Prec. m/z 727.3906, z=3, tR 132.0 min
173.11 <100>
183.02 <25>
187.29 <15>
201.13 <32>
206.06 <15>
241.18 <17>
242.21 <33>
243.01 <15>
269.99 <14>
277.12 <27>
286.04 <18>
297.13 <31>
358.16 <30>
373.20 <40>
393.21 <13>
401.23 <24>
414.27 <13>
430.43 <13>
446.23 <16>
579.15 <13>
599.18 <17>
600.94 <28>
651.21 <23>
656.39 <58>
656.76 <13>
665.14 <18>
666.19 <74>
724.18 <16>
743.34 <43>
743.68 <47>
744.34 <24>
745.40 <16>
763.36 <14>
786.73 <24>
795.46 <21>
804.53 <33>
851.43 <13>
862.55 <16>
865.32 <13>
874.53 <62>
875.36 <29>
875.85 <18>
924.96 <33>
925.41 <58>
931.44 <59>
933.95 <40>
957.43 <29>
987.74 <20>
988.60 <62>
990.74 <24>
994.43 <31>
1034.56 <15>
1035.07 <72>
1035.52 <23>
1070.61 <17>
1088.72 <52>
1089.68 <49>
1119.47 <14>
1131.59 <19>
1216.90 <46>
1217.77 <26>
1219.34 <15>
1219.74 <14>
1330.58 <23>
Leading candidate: LSISGDYN(+0.98)LKTLMSPLGITR, very likely, 95%
Calculated monoisotopic mass: 2179.1559 Da; Matched intensity: 34%; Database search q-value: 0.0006; Organism: Mus musculus; Residues the ladder does not order: L1-S2, G5-D6, Y7-N8, P15-L16, G17-R20
Peak identities: 446.23 = y4 | 656.39 = y6 | 743.68 = y7 | 874.53 = y8 | 987.74 = y9 | 1088.72 = y10 | 1216.90 = y11 | 804.53 = y14(2+) | 933.95 = y17(2+) | 990.74 = y18(2+) | 201.13 = b2 | 401.23 = b4 | 851.43 = b8 | 763.36 = b14(2+) | 173.11 = a2 | 875.36 = y8 iso1 | 1217.77 = y11 iso1

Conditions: This one is from Mus musculus. The digestion used trypsin. Expect fragment mass errors of up to 0.5 m/z.